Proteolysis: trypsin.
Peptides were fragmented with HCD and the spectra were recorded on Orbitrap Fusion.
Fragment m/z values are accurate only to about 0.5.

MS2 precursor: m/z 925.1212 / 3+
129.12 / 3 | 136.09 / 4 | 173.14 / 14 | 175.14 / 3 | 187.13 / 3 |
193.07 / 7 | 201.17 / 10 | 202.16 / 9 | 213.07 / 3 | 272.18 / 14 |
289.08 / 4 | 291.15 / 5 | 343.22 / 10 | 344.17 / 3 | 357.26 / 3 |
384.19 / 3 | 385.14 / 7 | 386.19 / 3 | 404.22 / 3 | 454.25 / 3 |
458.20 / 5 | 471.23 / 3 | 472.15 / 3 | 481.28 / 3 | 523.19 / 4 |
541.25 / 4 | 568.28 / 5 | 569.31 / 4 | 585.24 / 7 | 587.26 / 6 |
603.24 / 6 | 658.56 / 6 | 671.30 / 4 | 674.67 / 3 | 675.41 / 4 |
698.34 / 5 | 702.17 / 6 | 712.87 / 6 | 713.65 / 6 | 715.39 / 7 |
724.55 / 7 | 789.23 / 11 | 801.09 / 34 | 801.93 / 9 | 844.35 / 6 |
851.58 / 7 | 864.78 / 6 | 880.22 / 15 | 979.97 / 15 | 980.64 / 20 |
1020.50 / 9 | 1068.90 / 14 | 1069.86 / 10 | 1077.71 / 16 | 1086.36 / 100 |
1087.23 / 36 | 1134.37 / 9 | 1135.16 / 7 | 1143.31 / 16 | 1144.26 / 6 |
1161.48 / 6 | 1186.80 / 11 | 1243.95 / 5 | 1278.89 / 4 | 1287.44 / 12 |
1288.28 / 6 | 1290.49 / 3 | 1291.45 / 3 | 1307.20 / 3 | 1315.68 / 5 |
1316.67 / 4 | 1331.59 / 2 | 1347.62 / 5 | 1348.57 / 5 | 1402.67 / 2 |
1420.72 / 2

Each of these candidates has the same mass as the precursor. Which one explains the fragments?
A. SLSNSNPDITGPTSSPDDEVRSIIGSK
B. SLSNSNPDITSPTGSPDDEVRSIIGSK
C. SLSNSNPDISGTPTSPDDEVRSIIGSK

Choice C, SLSNSNPDISGTPTSPDDEVRSIIGSK. b and y ions matched in the spectrum: 16 for A, 15 for B and 18 for C.

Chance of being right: 0.99
Peak assignments: 129.12 y1-H2O | 173.14 a2 | 201.17 b2 | 291.15 y3 | 384.19 b4-H2O | 385.14 b4-NH3 | 404.22 y4 | 471.23 b5-H2O | 585.24 b6-H2O | 603.24 b6 | 801.09 y15(2+) | 851.58 y16(2+) | 880.22 y17(2+) | 979.97 y19(2+) | 1086.36 y21(2+) | 1134.37 y22-H2O(2+) or y22-NH3(2+) | 1143.31 y22(2+) | 1186.80 y23(2+) | 1287.44 y25(2+) | 1315.68 y12 | 1316.67 y12 iso1 | 1402.67 y13